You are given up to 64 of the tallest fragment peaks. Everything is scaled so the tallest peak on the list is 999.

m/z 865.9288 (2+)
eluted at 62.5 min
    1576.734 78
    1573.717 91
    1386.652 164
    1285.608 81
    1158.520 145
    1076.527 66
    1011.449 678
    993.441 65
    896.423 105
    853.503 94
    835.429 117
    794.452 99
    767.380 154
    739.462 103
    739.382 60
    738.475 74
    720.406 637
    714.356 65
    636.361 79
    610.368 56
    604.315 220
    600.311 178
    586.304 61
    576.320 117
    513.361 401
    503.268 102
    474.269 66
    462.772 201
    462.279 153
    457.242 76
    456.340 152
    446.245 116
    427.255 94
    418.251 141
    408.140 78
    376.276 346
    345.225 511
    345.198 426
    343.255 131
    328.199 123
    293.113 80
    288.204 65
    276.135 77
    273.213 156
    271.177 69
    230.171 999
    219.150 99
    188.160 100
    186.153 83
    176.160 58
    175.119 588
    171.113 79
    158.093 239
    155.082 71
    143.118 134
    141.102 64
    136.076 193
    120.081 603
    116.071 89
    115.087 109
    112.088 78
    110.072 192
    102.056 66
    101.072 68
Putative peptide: (tmt)-DTGTYEDFVEGLR
Assignment confidence: secure, 99%
Mods: a TMT 6/10/11-plex tag on the N-terminus
Elemental formula: C73[13C]4H116N17[15N]O27
Mass error: +4.0 ppm
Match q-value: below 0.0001
Protein: Myosin light chain 3 (Myl3, P09542)
Species: Mus musculus
Measured neutral mass: 1729.843 Da
Residues whose order the peaks leave open: none
Fragment assignments:
    1576.734 78 [n/a]
    1573.717 91 [n/a]
    1386.652 164 [n/a]
    1285.608 81 [y11]
    1158.520 145 [b8]
    1076.527 66 [n/a]
    1011.449 678 [b7]
    993.441 65 [b7-H2O]
    896.423 105 [b6]
    853.503 94 [n/a]
    835.429 117 [y7]
    794.452 99 [n/a]
    767.380 154 [b5]
    739.462 103 [n/a]
    739.382 60 [a5]
    738.475 74 [n/a]
    720.406 637 [y6]
    714.356 65 [n/a]
    636.361 79 [n/a]
    610.368 56 [n/a]
    604.315 220 [b4]
    600.311 178 [n/a]
    586.304 61 [b4-H2O]
    576.320 117 [a4]
    513.361 401 [n/a]
    503.268 102 [b3]
    474.269 66 [y4]
    462.772 201 [n/a]
    462.279 153 [n/a]
    457.242 76 [y4-NH3]
    456.340 152 [n/a]
    446.245 116 [b2]
    427.255 94 [n/a]
    418.251 141 [a2]
    408.140 78 [internal YED]
    376.276 346 [n/a]
    345.225 511 [y3]
    345.198 426 [b1]
    343.255 131 [n/a]
    328.199 123 [y3-NH3]
    293.113 80 [internal YE]
    288.204 65 [y2]
    276.135 77 [n/a]
    273.213 156 [n/a]
    271.177 69 [y2-NH3]
    230.171 999 [cleaved tag]
    219.150 99 [n/a]
    188.160 100 [n/a]
    186.153 83 [n/a]
    176.160 58 [n/a]
    175.119 588 [y1]
    171.113 79 [internal GL]
    158.093 239 [y1-NH3]
    155.082 71 [n/a]
    143.118 134 [internal GL-CO]
    141.102 64 [n/a]
    136.076 193 [imm. Y]
    120.081 603 [imm. F]
    116.071 89 [n/a]
    115.087 109 [n/a]
    112.088 78 [imm. R-NH3]
    110.072 192 [n/a]
    102.056 66 [imm. E]
    101.072 68 [n/a]

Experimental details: The biological source of the sample is Mus musculus. Gastrocnemius or tibialis anterior lysed in SDC, trypsin digested, TMT 10-plex labeled, high-pH fractionated into 12 fractions; nanoLC (EASY-nLC 1000, C18, 90 min gradient) on Q Exactive HF, HCD. Experimental condition: material: skeletal muscle. The digesting enzyme was trypsin. MS used: Q Exactive HF.